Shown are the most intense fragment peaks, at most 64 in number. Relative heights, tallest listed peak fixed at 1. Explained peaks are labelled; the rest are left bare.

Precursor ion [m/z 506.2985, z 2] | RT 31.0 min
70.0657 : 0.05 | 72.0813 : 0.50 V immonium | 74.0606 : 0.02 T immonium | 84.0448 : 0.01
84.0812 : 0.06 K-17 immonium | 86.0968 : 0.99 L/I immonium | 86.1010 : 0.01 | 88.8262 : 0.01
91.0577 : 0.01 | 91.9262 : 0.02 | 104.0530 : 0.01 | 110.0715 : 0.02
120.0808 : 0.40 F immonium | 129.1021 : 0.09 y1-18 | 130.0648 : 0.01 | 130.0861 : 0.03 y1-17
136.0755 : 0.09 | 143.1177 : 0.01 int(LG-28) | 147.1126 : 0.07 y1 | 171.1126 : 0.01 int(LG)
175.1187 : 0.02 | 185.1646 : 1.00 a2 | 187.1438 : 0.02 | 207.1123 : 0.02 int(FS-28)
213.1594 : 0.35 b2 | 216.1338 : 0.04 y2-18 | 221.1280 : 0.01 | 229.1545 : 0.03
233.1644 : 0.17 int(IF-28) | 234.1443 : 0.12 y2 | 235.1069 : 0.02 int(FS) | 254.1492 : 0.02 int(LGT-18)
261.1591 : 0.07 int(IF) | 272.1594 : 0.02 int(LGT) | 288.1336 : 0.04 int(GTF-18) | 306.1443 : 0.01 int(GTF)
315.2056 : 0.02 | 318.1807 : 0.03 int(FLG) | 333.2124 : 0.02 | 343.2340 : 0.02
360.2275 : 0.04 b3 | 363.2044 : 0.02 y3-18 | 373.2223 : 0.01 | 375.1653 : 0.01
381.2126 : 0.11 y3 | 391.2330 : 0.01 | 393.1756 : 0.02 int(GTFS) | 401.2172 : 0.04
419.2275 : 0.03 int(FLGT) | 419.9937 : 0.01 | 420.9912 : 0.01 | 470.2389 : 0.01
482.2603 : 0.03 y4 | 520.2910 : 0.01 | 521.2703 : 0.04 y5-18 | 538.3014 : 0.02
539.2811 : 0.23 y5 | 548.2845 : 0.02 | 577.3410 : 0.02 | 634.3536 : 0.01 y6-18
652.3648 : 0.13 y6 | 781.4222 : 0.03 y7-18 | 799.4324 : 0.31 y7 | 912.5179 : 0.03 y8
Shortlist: {"VIFLGTFSK": "99%"}
Monoisotopic mass: 1010.5801 Da | Explained intensity: 90% | Backbone bonds with an ion: 8 of 8 | Protein's organism: Tepidimicrobium xylanilyticum

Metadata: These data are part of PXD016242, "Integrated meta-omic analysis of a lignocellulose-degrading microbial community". The sample: organism: SEM1b microbial consortium (Ruminiclostridium thermocellum, Coprothermobacter proteolyticus, Methanothermobacter thermautotrophicus and others); material: cells from culture; medium: spruce cellulose medium; time: 13 h. Digestion was done with trypsin. Peptides were fragmented with HCD and the spectra were recorded on Q Exactive.